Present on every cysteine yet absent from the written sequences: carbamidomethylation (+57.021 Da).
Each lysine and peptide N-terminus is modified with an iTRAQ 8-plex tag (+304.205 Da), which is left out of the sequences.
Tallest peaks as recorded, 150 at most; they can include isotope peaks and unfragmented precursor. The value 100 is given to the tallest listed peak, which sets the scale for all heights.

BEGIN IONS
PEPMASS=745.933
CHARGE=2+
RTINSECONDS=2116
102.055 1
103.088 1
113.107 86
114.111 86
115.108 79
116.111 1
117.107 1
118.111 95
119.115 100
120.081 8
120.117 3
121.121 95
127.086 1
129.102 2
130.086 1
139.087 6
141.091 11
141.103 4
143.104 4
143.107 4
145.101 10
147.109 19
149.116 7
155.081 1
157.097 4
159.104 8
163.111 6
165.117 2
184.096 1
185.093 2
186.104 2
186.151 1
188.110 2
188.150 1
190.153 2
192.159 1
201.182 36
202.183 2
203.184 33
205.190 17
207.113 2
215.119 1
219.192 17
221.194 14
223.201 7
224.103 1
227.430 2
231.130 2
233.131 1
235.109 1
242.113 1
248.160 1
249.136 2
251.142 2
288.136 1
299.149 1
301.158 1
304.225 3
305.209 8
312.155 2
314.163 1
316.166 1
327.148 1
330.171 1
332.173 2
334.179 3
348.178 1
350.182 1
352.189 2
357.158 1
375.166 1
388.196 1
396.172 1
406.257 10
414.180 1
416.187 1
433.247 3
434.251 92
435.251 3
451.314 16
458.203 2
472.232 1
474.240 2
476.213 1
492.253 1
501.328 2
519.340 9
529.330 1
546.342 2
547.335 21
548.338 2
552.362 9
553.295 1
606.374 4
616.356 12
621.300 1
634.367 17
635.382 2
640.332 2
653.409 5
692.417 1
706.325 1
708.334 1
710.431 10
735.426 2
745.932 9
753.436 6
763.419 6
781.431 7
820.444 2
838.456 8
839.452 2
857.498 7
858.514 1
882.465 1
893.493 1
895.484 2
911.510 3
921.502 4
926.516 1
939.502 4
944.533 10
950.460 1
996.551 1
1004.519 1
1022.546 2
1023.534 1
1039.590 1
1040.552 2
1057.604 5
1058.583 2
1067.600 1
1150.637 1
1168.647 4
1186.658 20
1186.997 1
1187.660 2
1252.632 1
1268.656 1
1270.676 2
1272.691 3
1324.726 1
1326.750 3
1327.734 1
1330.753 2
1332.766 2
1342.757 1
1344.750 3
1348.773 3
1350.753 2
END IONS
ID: EISFGTTK, probability 0.99
PTMs: only the fixed ones | Formula: C53[13C]14H111N15[15N]2O20 | Bonds covered: 7 of 7 | Protein match: T-complex protein 1 subunit epsilon (CCT5, A0A452F3U3) | Residues: 361-368 | Species: Capra hircus | Measured neutral mass: 1489.851 Da | Residues whose order the peaks leave open: none
Peak assignments:
imm E	102.055
reporter ion	113.107
reporter ion	114.111
reporter ion	115.108
reporter ion	116.111
reporter ion	117.107
reporter ion	118.111
reporter ion	119.115
reporter ion	120.117
reporter ion	121.121
whole tag	305.209
a1	406.257
b1	434.251
b1 13C	435.251
y1	451.314
a2	519.340
b2-H2O	529.330
b2	547.335
b2 13C	548.338
y2	552.362
a3	606.374
b3-H2O	616.356
b3	634.367
y3	653.409
y4-H2O	692.417
y4	710.431
parent^2	745.932
a4	753.436
b4-H2O	763.419
b4	781.431
b5-H2O	820.444
b5	838.456
y5	857.498
a6	911.510
y6-H2O	926.516
b6	939.502
y6	944.533
b7-H2O	1022.546
b7	1040.552
y7	1057.604

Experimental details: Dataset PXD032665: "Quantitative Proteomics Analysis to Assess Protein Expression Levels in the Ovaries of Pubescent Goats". Taxonomy: Capra hircus. Sample conditions: strain: Anhui white goat; material: ovary; itraq mix: prepubertal and pubertal ovaries. The sample was digested using trypsin. Acquisition instrument: Q Exactive HF.